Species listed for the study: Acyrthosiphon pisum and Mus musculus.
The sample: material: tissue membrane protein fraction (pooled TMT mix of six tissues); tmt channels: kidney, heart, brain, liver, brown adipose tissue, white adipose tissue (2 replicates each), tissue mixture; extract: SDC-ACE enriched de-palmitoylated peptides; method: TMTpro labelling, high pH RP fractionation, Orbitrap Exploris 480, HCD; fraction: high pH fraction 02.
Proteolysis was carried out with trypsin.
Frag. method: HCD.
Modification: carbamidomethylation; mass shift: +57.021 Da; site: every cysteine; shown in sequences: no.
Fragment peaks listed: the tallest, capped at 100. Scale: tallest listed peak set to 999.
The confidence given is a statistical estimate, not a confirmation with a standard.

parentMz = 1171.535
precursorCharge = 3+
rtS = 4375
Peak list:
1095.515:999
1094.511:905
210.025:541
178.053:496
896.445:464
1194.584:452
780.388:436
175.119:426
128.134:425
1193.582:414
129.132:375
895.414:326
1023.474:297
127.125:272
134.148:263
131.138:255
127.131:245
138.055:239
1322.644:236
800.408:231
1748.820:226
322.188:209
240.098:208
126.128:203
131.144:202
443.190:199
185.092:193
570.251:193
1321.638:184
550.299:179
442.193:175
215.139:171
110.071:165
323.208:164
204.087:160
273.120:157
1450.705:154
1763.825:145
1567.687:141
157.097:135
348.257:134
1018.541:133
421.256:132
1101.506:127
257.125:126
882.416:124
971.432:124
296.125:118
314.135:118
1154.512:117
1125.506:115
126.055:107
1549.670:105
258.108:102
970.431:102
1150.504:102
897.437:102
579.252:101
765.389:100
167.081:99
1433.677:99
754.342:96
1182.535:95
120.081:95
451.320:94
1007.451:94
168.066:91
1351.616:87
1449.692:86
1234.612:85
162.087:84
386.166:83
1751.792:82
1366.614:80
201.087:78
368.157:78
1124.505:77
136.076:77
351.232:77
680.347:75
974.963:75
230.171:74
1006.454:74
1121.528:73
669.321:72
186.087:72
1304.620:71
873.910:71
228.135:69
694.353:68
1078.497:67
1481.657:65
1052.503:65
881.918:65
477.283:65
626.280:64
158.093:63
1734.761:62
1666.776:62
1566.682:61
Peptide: (+42.01)-ASGQGPGPPKVGCDESPSPSEQQVAQDTEEVFR (confident, 99%)
Calculated mass: 3511.5798 Da
Explained intensity: 47%
Taxon: Mus musculus
Measured neutral mass: 3511.583 Da
Order taken from the database: A1-S2, P6-V11, G12-S16, P17-S18, P19-E21, T28-E29
Peak assignments: 175.119 y1 | 322.188 y2 | 421.256 y3 | 550.299 y4 | 780.388 y6 | 895.414 y7 | 1023.474 y8 | 1094.511 y9 | 1193.582 y10 | 1321.638 y11 | 1449.692 y12 | 881.918 y15++ | 201.087 b2 | 258.108 b3 | 386.166 b4 | 443.190 b5 | 1018.541 b11 | 1566.682 b16 | 158.093 y1-NH3 | 1006.454 y8-NH3 | 1304.620 y11-NH3 | 240.098 b3-H2O | 368.157 b4-H2O | 579.252 b7-H2O | 1549.670 b16-NH3 | 273.120 internal-SGQ | 296.125 internal-ESP-H2O | 314.135 internal-ESP | 323.208 internal-PPK | 442.193 internal-PSEQ | 477.283 internal-PGPPK | 570.251 internal-PSEQQ | 626.280 internal-PSPSEQ | 669.321 internal-PSEQQV | 120.081 immonium F | 882.416 y15++ isotope | 1007.451 y8-NH3 isotope | 1095.515 y9 isotope | 1194.584 y10 isotope | 1322.644 y11 isotope